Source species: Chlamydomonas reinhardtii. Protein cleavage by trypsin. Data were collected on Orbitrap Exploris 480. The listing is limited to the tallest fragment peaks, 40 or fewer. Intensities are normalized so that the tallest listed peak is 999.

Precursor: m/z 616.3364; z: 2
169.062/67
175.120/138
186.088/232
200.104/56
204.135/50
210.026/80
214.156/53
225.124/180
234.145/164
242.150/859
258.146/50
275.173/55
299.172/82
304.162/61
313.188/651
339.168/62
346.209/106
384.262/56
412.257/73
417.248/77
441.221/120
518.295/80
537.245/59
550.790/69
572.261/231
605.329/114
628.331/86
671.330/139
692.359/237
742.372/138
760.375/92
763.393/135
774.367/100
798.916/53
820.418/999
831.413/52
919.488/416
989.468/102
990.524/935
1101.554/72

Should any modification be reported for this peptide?
No reportable modification.

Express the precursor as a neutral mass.
Multiplying (m/z − 1.00728) by 2 gives a neutral mass of 1230.658 Da.

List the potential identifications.
1. LQAVGASSTAAQK (99%)

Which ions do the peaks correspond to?
y9 820.42; y11 990.52; b2 242.15; b3 313.19; y10 919.49; y7 692.36; b2-17 225.12; y8 763.39; y6 605.33; y3 346.21; int QAV 299.17; y5 518.30; y4 417.25; b4 412.26; y12-17 1101.55; y12-18^2 550.79; int QA 200.10; a4 384.26; y2 275.17; a2 214.16; y2-17 258.15

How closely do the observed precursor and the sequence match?
The calculated m/z comes out at 616.3357, for an error of +1.2 ppm.